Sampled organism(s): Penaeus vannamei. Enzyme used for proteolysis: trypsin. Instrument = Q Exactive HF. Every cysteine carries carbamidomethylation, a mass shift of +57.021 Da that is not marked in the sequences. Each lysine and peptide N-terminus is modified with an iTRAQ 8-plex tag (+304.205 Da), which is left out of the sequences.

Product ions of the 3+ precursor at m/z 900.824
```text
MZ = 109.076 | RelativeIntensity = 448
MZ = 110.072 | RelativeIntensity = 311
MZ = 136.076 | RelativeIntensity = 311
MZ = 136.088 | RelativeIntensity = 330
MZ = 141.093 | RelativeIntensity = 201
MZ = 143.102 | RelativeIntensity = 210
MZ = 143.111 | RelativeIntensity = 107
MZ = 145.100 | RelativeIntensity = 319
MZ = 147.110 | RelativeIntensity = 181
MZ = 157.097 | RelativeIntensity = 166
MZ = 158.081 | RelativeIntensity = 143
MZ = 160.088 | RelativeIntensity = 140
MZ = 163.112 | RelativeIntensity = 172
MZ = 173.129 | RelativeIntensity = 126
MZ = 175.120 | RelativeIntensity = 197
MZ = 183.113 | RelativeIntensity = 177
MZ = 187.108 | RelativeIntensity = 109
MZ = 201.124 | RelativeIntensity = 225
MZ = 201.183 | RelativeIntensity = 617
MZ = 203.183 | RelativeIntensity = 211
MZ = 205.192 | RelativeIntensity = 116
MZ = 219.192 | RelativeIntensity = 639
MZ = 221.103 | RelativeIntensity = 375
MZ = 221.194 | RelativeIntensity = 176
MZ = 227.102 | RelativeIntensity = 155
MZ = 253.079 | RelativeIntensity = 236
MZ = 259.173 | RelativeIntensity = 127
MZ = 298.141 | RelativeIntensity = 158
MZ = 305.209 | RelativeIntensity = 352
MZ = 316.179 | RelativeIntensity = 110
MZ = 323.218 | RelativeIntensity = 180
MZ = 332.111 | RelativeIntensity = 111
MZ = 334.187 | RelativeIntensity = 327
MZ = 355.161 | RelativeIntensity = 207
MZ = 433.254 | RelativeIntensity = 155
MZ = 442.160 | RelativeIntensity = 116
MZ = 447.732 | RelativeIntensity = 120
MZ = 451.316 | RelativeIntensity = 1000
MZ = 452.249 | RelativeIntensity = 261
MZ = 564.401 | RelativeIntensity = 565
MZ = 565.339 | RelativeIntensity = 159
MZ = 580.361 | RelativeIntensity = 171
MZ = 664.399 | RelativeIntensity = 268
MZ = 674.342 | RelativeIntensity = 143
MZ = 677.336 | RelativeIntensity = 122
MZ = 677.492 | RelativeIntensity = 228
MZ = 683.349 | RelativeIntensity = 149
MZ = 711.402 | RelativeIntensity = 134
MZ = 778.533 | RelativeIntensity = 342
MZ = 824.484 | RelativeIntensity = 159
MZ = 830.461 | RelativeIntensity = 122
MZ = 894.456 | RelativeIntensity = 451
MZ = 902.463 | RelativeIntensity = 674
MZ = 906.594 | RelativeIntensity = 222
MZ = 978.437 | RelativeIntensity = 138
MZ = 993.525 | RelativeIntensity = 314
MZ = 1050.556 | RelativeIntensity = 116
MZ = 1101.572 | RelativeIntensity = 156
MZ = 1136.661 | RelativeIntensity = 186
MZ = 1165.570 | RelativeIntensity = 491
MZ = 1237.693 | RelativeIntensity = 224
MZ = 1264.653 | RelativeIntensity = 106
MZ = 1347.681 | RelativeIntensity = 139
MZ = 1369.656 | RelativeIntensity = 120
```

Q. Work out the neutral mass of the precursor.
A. Taking the proton mass 1.00728 off the m/z and then multiplying by 3 gives 2699.450 Da.

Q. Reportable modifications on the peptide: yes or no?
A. Yes. Modification entry: oxidation on M1.

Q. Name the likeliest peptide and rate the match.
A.
- M[Oxidation]IVDDVGDVTVTNDGATILK, probability 0.99

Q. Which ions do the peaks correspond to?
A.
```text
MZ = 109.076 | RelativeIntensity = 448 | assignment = ?
MZ = 110.072 | RelativeIntensity = 311 | assignment = ?
MZ = 136.076 | RelativeIntensity = 311 | assignment = ?
MZ = 136.088 | RelativeIntensity = 330 | assignment = ?
MZ = 141.093 | RelativeIntensity = 201 | assignment = ?
MZ = 143.102 | RelativeIntensity = 210 | assignment = ?
MZ = 143.111 | RelativeIntensity = 107 | assignment = ?
MZ = 145.100 | RelativeIntensity = 319 | assignment = ?
MZ = 147.110 | RelativeIntensity = 181 | assignment = ?
MZ = 157.097 | RelativeIntensity = 166 | assignment = ?
MZ = 158.081 | RelativeIntensity = 143 | assignment = ?
MZ = 160.088 | RelativeIntensity = 140 | assignment = ?
MZ = 163.112 | RelativeIntensity = 172 | assignment = ?
MZ = 173.129 | RelativeIntensity = 126 | assignment = ?
MZ = 175.120 | RelativeIntensity = 197 | assignment = ?
MZ = 183.113 | RelativeIntensity = 177 | assignment = ?
MZ = 187.108 | RelativeIntensity = 109 | assignment = ?
MZ = 201.124 | RelativeIntensity = 225 | assignment = ?
MZ = 201.183 | RelativeIntensity = 617 | assignment = ?
MZ = 203.183 | RelativeIntensity = 211 | assignment = ?
MZ = 205.192 | RelativeIntensity = 116 | assignment = ?
MZ = 219.192 | RelativeIntensity = 639 | assignment = ?
MZ = 221.103 | RelativeIntensity = 375 | assignment = ?
MZ = 221.194 | RelativeIntensity = 176 | assignment = ?
MZ = 227.102 | RelativeIntensity = 155 | assignment = ?
MZ = 253.079 | RelativeIntensity = 236 | assignment = ?
MZ = 259.173 | RelativeIntensity = 127 | assignment = ?
MZ = 298.141 | RelativeIntensity = 158 | assignment = ?
MZ = 305.209 | RelativeIntensity = 352 | assignment = ?
MZ = 316.179 | RelativeIntensity = 110 | assignment = ?
MZ = 323.218 | RelativeIntensity = 180 | assignment = ?
MZ = 332.111 | RelativeIntensity = 111 | assignment = ?
MZ = 334.187 | RelativeIntensity = 327 | assignment = ?
MZ = 355.161 | RelativeIntensity = 207 | assignment = ?
MZ = 433.254 | RelativeIntensity = 155 | assignment = ?
MZ = 442.160 | RelativeIntensity = 116 | assignment = ?
MZ = 447.732 | RelativeIntensity = 120 | assignment = ?
MZ = 451.316 | RelativeIntensity = 1000 | assignment = y1
MZ = 452.249 | RelativeIntensity = 261 | assignment = b1
MZ = 564.401 | RelativeIntensity = 565 | assignment = y2
MZ = 565.339 | RelativeIntensity = 159 | assignment = b2
MZ = 580.361 | RelativeIntensity = 171 | assignment = ?
MZ = 664.399 | RelativeIntensity = 268 | assignment = b3
MZ = 674.342 | RelativeIntensity = 143 | assignment = ?
MZ = 677.336 | RelativeIntensity = 122 | assignment = ?
MZ = 677.492 | RelativeIntensity = 228 | assignment = y3
MZ = 683.349 | RelativeIntensity = 149 | assignment = ?
MZ = 711.402 | RelativeIntensity = 134 | assignment = ?
MZ = 778.533 | RelativeIntensity = 342 | assignment = y4
MZ = 824.484 | RelativeIntensity = 159 | assignment = ?
MZ = 830.461 | RelativeIntensity = 122 | assignment = b5-CH4SO
MZ = 894.456 | RelativeIntensity = 451 | assignment = b5
MZ = 902.463 | RelativeIntensity = 674 | assignment = ?
MZ = 906.594 | RelativeIntensity = 222 | assignment = y6
MZ = 978.437 | RelativeIntensity = 138 | assignment = ?
MZ = 993.525 | RelativeIntensity = 314 | assignment = b6
MZ = 1050.556 | RelativeIntensity = 116 | assignment = b7
MZ = 1101.572 | RelativeIntensity = 156 | assignment = b8-CH4SO
MZ = 1136.661 | RelativeIntensity = 186 | assignment = ?
MZ = 1165.570 | RelativeIntensity = 491 | assignment = b8
MZ = 1237.693 | RelativeIntensity = 224 | assignment = ?
MZ = 1264.653 | RelativeIntensity = 106 | assignment = b9
MZ = 1347.681 | RelativeIntensity = 139 | assignment = b10-H2O
MZ = 1369.656 | RelativeIntensity = 120 | assignment = ?
```

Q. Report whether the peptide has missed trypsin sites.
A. No missed sites.

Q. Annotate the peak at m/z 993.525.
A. You are looking at b6 at m/z 993.525, which corresponds to the first 6 residues (MIVDDV), charge 1+.

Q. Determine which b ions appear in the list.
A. b1, b2, b3, b5, b6, b7, b8 and b9.